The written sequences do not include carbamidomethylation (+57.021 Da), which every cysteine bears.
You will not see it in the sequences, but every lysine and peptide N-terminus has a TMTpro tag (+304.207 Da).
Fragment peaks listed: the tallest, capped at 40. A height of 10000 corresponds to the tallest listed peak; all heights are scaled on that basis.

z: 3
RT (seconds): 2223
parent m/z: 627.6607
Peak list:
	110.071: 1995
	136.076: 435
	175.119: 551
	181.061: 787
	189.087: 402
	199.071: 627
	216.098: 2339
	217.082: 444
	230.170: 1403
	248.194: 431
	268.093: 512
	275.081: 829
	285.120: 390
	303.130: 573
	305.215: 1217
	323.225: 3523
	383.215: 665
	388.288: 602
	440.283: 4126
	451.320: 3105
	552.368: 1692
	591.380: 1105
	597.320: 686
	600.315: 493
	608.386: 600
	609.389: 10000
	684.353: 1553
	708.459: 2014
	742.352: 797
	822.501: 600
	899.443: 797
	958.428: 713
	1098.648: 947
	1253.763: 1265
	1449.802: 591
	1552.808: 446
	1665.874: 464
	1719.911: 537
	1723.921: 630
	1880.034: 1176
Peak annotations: 451.320: y1, 552.368: y2, 609.389: y3, 708.459: y4, 822.501: y5, 899.443: b5, 591.380: y3-H2O, 136.076: immonium Y, 305.215: whole tag
Call: SQSEYCNVGTK (prob. 99%)
Chemical formula: C67[13C]14H131N17[15N]4O27S
Error: +0.4 ppm
Intensity explained: 40%
Stretches of unproven order: S1-Y5

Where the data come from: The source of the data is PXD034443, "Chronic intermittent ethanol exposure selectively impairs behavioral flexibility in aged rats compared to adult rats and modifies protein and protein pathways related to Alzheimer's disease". Material from Rattus norvegicus was analysed. Sample details: material: hippocampus; time: young adult (8 weeks old at start); tmt mix: ethanol gavage and water gavage rats; fraction: 1. Peptides were produced with trypsin as the protease. The experiment used Q Exactive HF as its mass spectrometer.